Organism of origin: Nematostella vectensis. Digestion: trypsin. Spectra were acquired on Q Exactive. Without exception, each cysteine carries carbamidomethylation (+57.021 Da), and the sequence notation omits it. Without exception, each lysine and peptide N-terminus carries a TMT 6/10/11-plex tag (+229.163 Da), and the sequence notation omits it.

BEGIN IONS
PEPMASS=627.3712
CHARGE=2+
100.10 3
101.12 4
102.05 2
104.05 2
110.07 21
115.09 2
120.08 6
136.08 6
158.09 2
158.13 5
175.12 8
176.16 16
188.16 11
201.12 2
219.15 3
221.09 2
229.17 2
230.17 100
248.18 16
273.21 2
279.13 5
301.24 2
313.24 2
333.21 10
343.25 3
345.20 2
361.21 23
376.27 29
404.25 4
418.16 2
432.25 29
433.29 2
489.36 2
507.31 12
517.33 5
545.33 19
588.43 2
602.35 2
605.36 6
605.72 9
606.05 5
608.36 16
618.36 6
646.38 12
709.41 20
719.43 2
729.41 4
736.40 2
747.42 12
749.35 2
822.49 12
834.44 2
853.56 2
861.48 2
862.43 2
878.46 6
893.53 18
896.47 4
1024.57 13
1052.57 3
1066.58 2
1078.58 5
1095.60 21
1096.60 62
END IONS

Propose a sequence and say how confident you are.
MALTTMK (high)

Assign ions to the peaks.
104.05 immonium M; 230.17 tag ion; 333.21 a(1); 361.21 b(1); 376.27 y(1); 404.25 a(2); 432.25 b(2); 507.31 y(2); 517.33 a(3); 545.33 b(3); 608.36 y(3); 618.36 precursor-H2O++; 646.38 b(4); 709.41 y(4); 719.43 a(5); 729.41 b(5)-H2O; 747.42 b(5); 822.49 y(5); 878.46 b(6); 893.53 y(6)

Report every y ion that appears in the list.
y1, y2, y3, y4, y5 and y6.

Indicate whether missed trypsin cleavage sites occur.
The peptide contains none.

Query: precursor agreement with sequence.
theoretical_mz=627.3717; error=-0.8 ppm.

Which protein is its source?
V-type proton ATPase subunit D (NEMVEDRAFT_v1g104847, A7S4Z2), residues 13 to 19.